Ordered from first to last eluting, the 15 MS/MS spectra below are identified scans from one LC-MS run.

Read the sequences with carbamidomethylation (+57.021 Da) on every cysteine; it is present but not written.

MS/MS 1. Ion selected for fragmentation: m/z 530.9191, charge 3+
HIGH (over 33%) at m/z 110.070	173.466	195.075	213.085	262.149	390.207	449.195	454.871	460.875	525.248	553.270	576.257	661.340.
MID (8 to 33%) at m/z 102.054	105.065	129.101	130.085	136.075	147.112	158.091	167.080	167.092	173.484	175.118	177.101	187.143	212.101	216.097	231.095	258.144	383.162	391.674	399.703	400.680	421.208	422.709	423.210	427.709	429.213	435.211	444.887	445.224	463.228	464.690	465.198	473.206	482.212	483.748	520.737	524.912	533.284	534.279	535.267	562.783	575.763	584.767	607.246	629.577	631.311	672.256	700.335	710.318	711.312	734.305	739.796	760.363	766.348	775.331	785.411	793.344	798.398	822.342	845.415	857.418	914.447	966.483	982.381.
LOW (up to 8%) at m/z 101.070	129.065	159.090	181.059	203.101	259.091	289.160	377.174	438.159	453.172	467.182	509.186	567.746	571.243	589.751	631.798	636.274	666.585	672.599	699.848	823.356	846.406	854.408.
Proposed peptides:
#1 EEAHGTPAHQMNLR, 99%
Formula: C65H103N23O22S
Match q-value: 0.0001
Order not fixed by the main ion series: G5-T6, P7-A8, M11-L13
Identified fragments:
y1: 175.118
y4: 533.284
y5: 661.340
y6: 798.398
y6^2: 399.703
y8: 966.483
y8^2: 483.748
y10^2: 562.783
y11^2: 631.311
y11^3: 421.208
y12^3: 444.887
b2: 259.091
b4: 467.182
b8: 793.344
y1-NH3: 158.091
b6-H2O: 607.246
b8-H2O: 775.331
a1: 102.054
a2: 231.095
p-H2O^3: 524.912
p-NH3^3: 525.248
immonium Q: 101.070
immonium H: 110.070
y12^3 M+1: 445.224

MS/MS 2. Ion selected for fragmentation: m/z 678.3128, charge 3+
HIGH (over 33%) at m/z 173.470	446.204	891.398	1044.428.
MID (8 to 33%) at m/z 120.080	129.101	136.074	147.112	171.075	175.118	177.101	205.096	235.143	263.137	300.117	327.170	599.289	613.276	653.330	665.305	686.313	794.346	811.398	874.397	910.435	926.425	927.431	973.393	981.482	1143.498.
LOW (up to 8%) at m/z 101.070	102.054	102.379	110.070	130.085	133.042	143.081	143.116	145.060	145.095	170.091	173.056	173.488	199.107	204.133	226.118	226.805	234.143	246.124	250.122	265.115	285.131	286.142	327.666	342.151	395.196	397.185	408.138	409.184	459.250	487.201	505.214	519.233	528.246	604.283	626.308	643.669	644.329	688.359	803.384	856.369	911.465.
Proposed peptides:
#1 FHGVSASNGDAVPESNTESK, 90%
Formula: C84H129N25O34
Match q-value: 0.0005
Order not fixed by the main ion series: F1-H2, V4-S5, N8-V12, S15-E18
Identified fragments:
y1: 147.112
y2: 234.143
y6: 665.305
y7: 794.346
y8: 891.398
y8^2: 446.204
b2: 285.131
b3: 342.151
b5: 528.246
b6: 599.289
b7: 686.313
y1-H2O: 129.101
y1-NH3: 130.085
immonium E: 102.054
immonium H: 110.070
immonium F: 120.080

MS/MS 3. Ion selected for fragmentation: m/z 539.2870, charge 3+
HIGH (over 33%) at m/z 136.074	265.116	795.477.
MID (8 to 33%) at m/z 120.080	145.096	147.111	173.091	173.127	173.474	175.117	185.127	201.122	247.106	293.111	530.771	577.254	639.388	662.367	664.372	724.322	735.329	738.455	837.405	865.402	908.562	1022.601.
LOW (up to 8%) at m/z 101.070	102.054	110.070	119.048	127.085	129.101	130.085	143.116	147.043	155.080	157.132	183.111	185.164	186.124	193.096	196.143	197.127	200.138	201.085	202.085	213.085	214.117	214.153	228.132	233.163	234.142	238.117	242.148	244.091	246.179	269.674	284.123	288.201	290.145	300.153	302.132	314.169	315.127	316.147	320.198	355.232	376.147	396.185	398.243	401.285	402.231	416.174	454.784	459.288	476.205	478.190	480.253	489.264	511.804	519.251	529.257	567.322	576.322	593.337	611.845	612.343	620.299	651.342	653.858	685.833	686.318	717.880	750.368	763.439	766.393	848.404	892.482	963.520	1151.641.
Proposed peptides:
#1 YETAENLGVTHILR, 99%
Formula: C71H114N20O23
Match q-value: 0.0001
Order not fixed by the main ion series: Y1-E2
Identified fragments:
y1: 175.117
y2: 288.201
y3: 401.285
y4^2: 269.674
y5: 639.388
y5^2: 320.198
y6: 738.455
y7: 795.477
y7^2: 398.243
y8: 908.562
y8^2: 454.784
y9: 1022.601
y9^2: 511.804
y10: 1151.641
y10^2: 576.322
y11^2: 611.845
y12^2: 662.367
b2: 293.111
y10-H2O^2: 567.322
y12-NH3^2: 653.858
y13-H2O^2: 717.880
b3-H2O: 376.147
a2: 265.116
int(TA-CO): 145.096
int(TA-H2O): 155.080
int(TA): 173.091
int(VT-CO): 173.127
int(VT-H2O): 183.111
int(NL-CO): 200.138
int(AE): 201.085
int(VT): 201.122
int(NL): 228.132
int(EN): 244.091
int(ETA-H2O): 284.123
int(ETA): 302.132
int(AEN): 315.127
int(TAEN): 416.174
immonium E: 102.054
immonium H: 110.070
immonium Y: 136.074
y11^2 M+1: 612.343
Probably mixed in: QLLFTADDR [z=2] - b2 242.148, y2 290.145, b3 355.232, y4 476.205, y5 577.254, y6 724.322, y7 837.405

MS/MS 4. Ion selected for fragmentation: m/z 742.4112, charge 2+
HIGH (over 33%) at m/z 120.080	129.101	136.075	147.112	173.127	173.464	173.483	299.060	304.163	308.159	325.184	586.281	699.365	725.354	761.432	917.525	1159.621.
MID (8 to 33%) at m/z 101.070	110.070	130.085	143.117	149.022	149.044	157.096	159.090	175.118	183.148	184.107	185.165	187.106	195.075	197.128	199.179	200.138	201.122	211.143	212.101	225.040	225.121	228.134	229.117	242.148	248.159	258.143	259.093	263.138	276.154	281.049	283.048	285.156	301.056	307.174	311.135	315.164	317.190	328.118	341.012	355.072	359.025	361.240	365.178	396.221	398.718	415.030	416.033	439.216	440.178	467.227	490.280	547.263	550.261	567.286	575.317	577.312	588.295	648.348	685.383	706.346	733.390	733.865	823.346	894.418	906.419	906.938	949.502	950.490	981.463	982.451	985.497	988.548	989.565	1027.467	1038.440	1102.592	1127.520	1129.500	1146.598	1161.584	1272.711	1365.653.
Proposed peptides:
#1 NPLGNAGVLASEITK, 99%
Formula: C64H110N18O22
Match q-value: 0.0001
Order not fixed by the main ion series: G7-V8
Identified fragments:
y1: 147.112
y2: 248.159
y3: 361.240
y4: 490.280
y5: 577.312
y6: 648.348
y7: 761.432
y9: 917.525
y10: 988.548
y11: 1102.592
y12: 1159.621
y13: 1272.711
y14^2: 685.383
b2: 212.101
b3: 325.184
b6: 567.286
y1-H2O: 129.101
y1-NH3: 130.085
b2-NH3: 195.075
b3-H2O: 307.174
b3-NH3: 308.159
b4-NH3: 365.178
b6-NH3: 550.261
b8-NH3: 706.346
a2: 184.107
p-H2O^2: 733.390
int(AGV): 228.134
int(LGN): 285.156

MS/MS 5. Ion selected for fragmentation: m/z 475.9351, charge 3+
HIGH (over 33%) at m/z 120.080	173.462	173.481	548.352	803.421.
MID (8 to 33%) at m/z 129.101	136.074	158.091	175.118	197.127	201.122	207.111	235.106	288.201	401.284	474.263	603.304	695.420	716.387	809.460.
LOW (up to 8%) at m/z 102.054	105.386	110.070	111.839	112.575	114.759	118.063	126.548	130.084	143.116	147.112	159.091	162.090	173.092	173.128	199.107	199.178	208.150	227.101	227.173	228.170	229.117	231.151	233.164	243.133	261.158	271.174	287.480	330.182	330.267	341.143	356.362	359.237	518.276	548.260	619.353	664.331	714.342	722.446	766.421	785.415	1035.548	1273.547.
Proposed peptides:
#1 VKYPENFFLLR, 99%
Formula: C70H104N16O16
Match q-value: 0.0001
Order not fixed by the main ion series: V1-K2, P4-E5
Identified fragments:
y1: 175.118
y2: 288.201
y3: 401.284
y4: 548.352
y5: 695.420
y6: 809.460
y8: 1035.548
y8^2: 518.276
b2: 228.170
y1-NH3: 158.091
y2-NH3: 271.174
b6-NH3: 714.342
int(PEN): 341.143
immonium E: 102.054
immonium F: 120.080
immonium Y: 136.074

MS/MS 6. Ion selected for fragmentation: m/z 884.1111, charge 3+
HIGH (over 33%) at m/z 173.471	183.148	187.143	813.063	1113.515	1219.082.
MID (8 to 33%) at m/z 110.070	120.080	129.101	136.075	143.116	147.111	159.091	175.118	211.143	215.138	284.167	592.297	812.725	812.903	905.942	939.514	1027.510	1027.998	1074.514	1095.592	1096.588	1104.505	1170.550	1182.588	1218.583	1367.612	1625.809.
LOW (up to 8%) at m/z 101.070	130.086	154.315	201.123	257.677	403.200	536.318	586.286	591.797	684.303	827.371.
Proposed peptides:
#1 TIPIGDGWWGAGEKPLTEDETIHK, 90%
Formula: C120H180N30O38
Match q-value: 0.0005
Order not fixed by the main ion series: T1-I2, P3-I4, G5-W8, G10-K14, P15-I22
Identified fragments:
y1: 147.111
y2: 284.167
y10: 1182.588
y10^2: 591.797
y15^2: 812.903
y16^2: 905.942
y20^2: 1113.515
y22^2: 1218.583
y22^3: 812.725
b2: 215.138
y1-H2O: 129.101
y1-NH3: 130.086
y20-H2O^2: 1104.505
a2: 187.143
immonium H: 110.070
immonium W: 159.091
y10^2 M+1: 592.297
y22^3 M+1: 813.063
y22^2 M+1: 1219.082

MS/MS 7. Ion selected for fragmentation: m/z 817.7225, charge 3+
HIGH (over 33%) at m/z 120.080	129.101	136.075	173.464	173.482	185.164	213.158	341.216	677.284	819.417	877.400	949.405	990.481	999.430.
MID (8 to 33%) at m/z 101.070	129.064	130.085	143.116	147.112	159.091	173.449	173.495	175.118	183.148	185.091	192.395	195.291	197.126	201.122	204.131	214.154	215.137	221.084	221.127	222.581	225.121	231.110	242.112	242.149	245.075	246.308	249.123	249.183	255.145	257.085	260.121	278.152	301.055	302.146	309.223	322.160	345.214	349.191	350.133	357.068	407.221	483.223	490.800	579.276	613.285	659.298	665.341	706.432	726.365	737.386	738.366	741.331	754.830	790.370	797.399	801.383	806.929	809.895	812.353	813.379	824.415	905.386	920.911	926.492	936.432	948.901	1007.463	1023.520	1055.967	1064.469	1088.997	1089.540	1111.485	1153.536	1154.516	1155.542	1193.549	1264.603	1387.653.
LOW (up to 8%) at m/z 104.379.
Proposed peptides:
#1 VLQLTSWDEDAWANKDTEAMK, 99%
Formula: C107H163N27O37S
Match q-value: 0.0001
Order not fixed by the main ion series: V1-L2, E9-D10, N14-D16, T17-E18
Identified fragments:
y1: 147.112
y2: 278.152
y3: 349.191
y5: 579.276
y8: 936.432
y9: 1007.463
y10: 1193.549
y11: 1264.603
y13^2: 754.830
y14^2: 812.353
y15^2: 905.386
y16^2: 948.901
y17^2: 999.430
y18^2: 1055.967
b2: 213.158
b3: 341.216
y1-H2O: 129.101
y1-NH3: 130.085
y4-NH3^2: 231.110
y6-NH3: 677.284
y19-NH3^2: 1111.485
a2: 185.164
immonium Q: 101.070
immonium W: 159.091
y16^2 M+1: 949.405

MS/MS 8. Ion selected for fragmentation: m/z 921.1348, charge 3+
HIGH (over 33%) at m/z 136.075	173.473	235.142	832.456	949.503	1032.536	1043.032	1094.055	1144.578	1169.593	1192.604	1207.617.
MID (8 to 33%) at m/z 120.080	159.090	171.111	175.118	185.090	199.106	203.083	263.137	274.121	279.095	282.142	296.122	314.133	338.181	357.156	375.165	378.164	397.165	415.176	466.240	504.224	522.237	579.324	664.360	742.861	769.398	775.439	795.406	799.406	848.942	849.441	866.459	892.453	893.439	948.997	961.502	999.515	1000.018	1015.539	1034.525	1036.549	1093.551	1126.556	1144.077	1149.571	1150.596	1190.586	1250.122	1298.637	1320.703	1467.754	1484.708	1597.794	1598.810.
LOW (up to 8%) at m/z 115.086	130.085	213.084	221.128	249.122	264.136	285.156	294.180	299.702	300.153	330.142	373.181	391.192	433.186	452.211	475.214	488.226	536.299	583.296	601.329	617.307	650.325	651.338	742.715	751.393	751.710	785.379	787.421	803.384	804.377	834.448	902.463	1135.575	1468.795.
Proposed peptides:
#1 VYDPTTSTLSVIWEHAEGPVLQYR, 99%
Formula: C126H189N31O39
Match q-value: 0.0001
Order not fixed by the main ion series: V1-Y2, P19-V20
Identified fragments:
y1: 175.118
y2: 338.181
y3: 466.240
y4: 579.324
y6: 775.439
y7: 832.456
y8: 961.502
y9: 1032.536
y10: 1169.593
y11: 1298.637
y12: 1484.708
y12^2: 742.861
y13: 1597.794
y13^2: 799.406
y14^2: 848.942
y15^2: 892.453
y16^2: 948.997
y17^2: 999.515
y18^2: 1043.032
y19^2: 1093.551
y20^2: 1144.077
y21^2: 1192.604
y21^3: 795.406
y22^2: 1250.122
b2: 263.137
b3: 378.164
b4: 475.214
y18-NH3^2: 1034.525
y20-NH3^2: 1135.575
a2: 235.142
int(PT-CO): 171.111
int(DP-CO): 185.090
int(PT): 199.106
int(DP): 213.084
int(YD): 279.095
int(PTT-H2O): 282.142
int(DPT-H2O): 296.122
int(PTT): 300.153
int(DPT): 314.133
int(DPTT): 415.176
int(PVLQY): 601.329
immonium Y: 136.075
immonium W: 159.090
y14^2 M+1: 849.441
y16^2 M+1: 949.503
y17^2 M+1: 1000.018
y19^2 M+1: 1094.055
y20^2 M+1: 1144.578
y13 M+1: 1598.810
Probably mixed in: MAATFIGNSTAIQELFK [z=2] - b2 203.083, b3 274.121, y2 294.180, b4 375.165, b5 522.237, y4 536.299, y5 664.360, y10 1150.596, y11 1207.617, y12 1320.703

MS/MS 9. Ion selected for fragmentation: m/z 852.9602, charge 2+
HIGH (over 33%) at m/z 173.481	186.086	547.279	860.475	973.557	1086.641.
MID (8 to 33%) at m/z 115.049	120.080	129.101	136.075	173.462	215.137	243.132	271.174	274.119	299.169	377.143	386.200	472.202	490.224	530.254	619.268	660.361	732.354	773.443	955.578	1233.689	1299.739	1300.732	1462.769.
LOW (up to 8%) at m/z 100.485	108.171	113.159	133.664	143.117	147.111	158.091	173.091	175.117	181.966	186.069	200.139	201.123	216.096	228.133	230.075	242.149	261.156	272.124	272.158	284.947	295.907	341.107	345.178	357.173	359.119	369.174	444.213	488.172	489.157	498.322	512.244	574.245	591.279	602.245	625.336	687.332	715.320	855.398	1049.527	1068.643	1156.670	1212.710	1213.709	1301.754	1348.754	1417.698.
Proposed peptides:
#1 LENDFLISLLPSSTR, 99%
Formula: C76H125N19O25
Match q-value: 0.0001
Order not fixed by the main ion series: L1-E2, P11-T14
Identified fragments:
y1: 175.117
y5: 547.279
y6: 660.361
y7: 773.443
y8: 860.475
y9: 973.557
y10: 1086.641
y13: 1462.769
b2: 243.132
b3: 357.173
b4: 472.202
b5: 619.268
b6: 732.354
y1-NH3: 158.091
y5-NH3: 530.254
b5-NH3: 602.245
b6-NH3: 715.320
a2: 215.137
int(IS): 201.123
int(ND): 230.075
int(FL): 261.156
int(PSS): 272.124
int(END-H2O): 341.107
int(END): 359.119
int(NDF): 377.143
int(NDFL): 490.224
immonium F: 120.080

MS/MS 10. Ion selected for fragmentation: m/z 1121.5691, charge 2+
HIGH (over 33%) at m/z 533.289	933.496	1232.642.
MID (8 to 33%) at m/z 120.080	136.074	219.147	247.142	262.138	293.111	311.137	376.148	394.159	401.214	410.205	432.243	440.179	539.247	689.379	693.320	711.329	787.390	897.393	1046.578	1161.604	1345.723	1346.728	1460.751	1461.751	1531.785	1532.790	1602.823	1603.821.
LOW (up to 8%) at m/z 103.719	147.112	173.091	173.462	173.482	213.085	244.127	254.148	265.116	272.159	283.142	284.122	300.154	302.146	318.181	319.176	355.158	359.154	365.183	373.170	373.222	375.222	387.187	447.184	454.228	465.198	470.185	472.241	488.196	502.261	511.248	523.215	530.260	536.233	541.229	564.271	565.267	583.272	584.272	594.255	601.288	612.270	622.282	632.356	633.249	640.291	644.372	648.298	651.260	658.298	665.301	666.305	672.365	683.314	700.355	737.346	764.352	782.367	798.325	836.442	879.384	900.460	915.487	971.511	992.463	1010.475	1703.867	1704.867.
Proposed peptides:
#1 VFYETAADIADLPFGVTGLDK, 99%
Formula: C104H156N22O33
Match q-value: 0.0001
Order not fixed by the main ion series: V1-F2
Identified fragments:
y1: 147.112
y2: 262.138
y3: 375.222
y4: 432.243
y5: 533.289
y6: 632.356
y7: 689.379
y8: 836.442
y9: 933.496
y10: 1046.578
y11: 1161.604
y12: 1232.642
y13: 1345.723
y14: 1460.751
y15: 1531.785
y16: 1602.823
y17: 1703.867
b2: 247.142
b3: 410.205
b4: 539.247
b5: 640.291
b6: 711.329
b7: 782.367
b8: 897.393
b9: 1010.475
y2-H2O: 244.127
y9-H2O: 915.487
b5-H2O: 622.282
b6-H2O: 693.320
b7-H2O: 764.352
b8-H2O: 879.384
b9-H2O: 992.463
a2: 219.147
a4: 511.248
int(TA): 173.091
int(TGL-H2O): 254.148
int(YE-CO): 265.116
int(TGL): 272.159
int(FY-CO): 283.142
int(YE): 293.111
int(ADI): 300.154
int(PFG): 302.146
int(FY): 311.137
int(TAAD): 359.154
int(ETAA): 373.170
int(YET-H2O): 376.148
int(TGLD): 387.187
int(YET): 394.159
int(PFGV): 401.214
int(FYE): 440.179
int(PFGVT): 502.261
int(FYET): 541.229
immonium F: 120.080
immonium Y: 136.074
y13 M+1: 1346.728
y14 M+1: 1461.751
y15 M+1: 1532.790
y16 M+1: 1603.821
y17 M+1: 1704.867

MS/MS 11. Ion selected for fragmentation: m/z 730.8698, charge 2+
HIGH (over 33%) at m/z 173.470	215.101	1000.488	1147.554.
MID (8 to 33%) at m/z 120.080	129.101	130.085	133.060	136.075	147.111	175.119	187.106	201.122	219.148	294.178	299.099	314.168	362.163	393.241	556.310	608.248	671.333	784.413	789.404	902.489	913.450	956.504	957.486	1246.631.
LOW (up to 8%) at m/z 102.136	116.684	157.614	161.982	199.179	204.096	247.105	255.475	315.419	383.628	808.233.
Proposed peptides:
#1 VDVFSELDYVFK, 99%
Formula: C70H101N13O21
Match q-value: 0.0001
Order not fixed by the main ion series: V1-D2
Identified fragments:
y1: 147.111
y2: 294.178
y3: 393.241
y4: 556.310
y5: 671.333
y6: 784.413
y7: 913.450
y8: 1000.488
y9: 1147.554
y10: 1246.631
b2: 215.101
b3: 314.168
y1-H2O: 129.101
y1-NH3: 130.085
a2: 187.106
immonium F: 120.080
immonium Y: 136.075

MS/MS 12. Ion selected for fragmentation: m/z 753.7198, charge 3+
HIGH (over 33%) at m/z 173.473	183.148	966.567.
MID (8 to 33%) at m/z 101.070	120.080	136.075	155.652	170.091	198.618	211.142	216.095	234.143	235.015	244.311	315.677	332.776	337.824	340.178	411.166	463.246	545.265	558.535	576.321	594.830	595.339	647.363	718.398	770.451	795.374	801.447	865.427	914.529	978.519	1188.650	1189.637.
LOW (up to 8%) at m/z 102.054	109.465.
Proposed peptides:
#1 VSQMVSYFEPLIM(+15.99)AAIGTASK, 90%
Formula: C101H163N23O31S2
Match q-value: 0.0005
Order not fixed by the main ion series: V1-V5, S6-Y7, F8-E9, P10-L11, G17-A19, S20-K21
Identified fragments:
y2: 234.143
y5: 463.246
y6: 576.321
y7: 647.363
y8: 718.398
y9: 865.427
y10: 978.519
y12: 1188.650
y12^2: 594.830
b5: 545.265
b7: 795.374
y7-NH3^2: 315.677
immonium Q: 101.070
immonium E: 102.054
immonium F: 120.080
immonium Y: 136.075

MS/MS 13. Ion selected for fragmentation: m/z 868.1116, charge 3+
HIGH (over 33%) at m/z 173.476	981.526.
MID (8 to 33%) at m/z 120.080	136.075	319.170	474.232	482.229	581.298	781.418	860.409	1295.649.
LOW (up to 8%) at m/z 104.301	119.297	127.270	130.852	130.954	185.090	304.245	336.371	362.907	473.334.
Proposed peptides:
#1 AFDTTQPVNYAVSNIISSIVYGSR, 90%
Formula: C116H180N30O38
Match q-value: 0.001
Order not fixed by the main ion series: A1-V8, N9-I15, I16-S17, S18-I19, G22-R24
Identified fragments:
y3: 319.170
y4: 482.229
y5: 581.298
y7: 781.418
y9: 981.526
b8: 860.409
int(PVNY): 474.232
immonium F: 120.080
immonium Y: 136.075

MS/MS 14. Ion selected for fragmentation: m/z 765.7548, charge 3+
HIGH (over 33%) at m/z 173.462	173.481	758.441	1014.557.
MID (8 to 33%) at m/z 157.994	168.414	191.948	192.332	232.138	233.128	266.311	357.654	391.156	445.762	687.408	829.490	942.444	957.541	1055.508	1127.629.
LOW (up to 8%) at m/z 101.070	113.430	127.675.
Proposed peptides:
#1 NAQMAESPLLLIGGAAATLLQGR, 90%
Formula: C99H171N29O31S
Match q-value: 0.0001
Order not fixed by the main ion series: N1-L10, G14-A15, T18-Q21, G22-R23
Identified fragments:
y2: 232.138
y6: 687.408
y7: 758.441
y8: 829.490
y10: 957.541
y11: 1014.557
y12: 1127.629
b10: 1055.508
immonium Q: 101.070

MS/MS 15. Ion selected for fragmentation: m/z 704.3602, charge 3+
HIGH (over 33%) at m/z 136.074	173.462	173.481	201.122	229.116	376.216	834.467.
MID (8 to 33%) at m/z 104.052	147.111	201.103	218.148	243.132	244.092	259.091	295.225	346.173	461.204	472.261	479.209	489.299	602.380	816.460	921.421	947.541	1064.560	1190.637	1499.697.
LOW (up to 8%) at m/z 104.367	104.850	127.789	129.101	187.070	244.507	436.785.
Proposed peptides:
#1 DLYSLEEADQLMTLISAAK, 99%
Formula: C92H151N21O33S
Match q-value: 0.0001
Order not fixed by the main ion series: D1-L2, Y3-S4, L5-A8, D9-L11, M12-T13, S16-A17
Identified fragments:
y1: 147.111
y2: 218.148
y4: 376.216
y5: 489.299
y6: 602.380
y8: 834.467
y11: 1190.637
b2: 229.116
b4: 479.209
y1-H2O: 129.101
y8-H2O: 816.460
b4-H2O: 461.204
a2: 201.122
int(AD): 187.070
int(LE): 243.132
int(DQ): 244.092
int(EE): 259.091
int(LMT): 346.173
immonium M: 104.052
immonium Y: 136.074

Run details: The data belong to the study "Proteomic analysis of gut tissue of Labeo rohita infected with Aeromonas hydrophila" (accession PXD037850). The sample comes from Labeo rohita. Proteomic comparison of intestine tissue of Labeo rohita (rohu) infected with Aeromonas hydrophila versus PBS-injected controls, sampled 48 hours after challenge. Label-free discovery proteomics on four pooled samples per group, with targeted SRM validation. Recorded for this sample: material: intestine tissue; treatment: vehicle (PBS injection); time: 48 hours post infection. The digestion used trypsin. Data were collected with HCD fragmentation on Orbitrap Fusion.